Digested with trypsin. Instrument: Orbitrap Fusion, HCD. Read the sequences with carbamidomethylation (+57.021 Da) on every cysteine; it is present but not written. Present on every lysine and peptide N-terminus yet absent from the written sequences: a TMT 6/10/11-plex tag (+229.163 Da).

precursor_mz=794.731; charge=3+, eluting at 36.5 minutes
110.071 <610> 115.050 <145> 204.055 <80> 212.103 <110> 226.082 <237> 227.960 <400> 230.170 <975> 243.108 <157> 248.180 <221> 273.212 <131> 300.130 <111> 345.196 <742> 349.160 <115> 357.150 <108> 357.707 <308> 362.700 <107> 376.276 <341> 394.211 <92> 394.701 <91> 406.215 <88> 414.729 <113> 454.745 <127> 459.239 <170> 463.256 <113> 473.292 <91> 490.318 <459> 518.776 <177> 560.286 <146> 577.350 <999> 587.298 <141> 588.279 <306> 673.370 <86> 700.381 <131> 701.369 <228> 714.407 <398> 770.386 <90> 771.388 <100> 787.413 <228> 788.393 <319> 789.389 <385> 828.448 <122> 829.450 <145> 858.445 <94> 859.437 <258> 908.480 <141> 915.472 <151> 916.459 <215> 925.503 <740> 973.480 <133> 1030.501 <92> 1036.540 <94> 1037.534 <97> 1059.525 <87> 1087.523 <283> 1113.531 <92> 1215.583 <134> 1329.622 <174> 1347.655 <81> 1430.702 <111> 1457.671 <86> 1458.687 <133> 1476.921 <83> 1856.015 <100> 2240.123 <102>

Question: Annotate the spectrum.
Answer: y1 +K (376.276), y2 +N (490.318), y3 +S (577.350), y4 +H (714.407), y4++ (357.707), y5 +N (828.448), y5++ (414.729), y6 +P (925.503), y6++ (463.256), b1 +N[Deamidated] (345.196), b2 +N (459.239), b3 +E (588.279), b4 +L (701.369), b5 +S (788.393), b6 +A (859.437), b7 +G (916.459), b8 +G (973.480), b9 +G (1030.501), b10 +G (1087.523), b11 +Q (1215.583), b12 +N (1329.622), b13 +Q (1457.671), y2-NH3 (473.292), y5-NH3++ (406.215), y6-NH3 (908.480), y6-NH3++ (454.745), y7-NH3 (1036.540), y7-NH3++ (518.776), y14-NH3++ (789.389), b5-H2O (770.386), a3 (560.286), a4 (673.370), a10 (1059.525), internal-GG (115.050), internal-PN (212.103), internal-QN (243.108), internal-GQN (300.130), internal-PNH (349.160), internal-GGQN (357.150), H immonium (110.071), tag ion (230.170), b13 iso1 (1458.687)

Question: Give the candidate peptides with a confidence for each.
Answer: N[Deamidated]NELSAGGGGQNQPNHSNK (prob. 98%)

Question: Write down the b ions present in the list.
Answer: b1, b2, b3, b4, b5, b6, b7, b8, b9, b10, b11, b12 and b13.

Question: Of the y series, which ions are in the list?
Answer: y1, y2, y3, y4, y5 and y6.

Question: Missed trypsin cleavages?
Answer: No missed sites.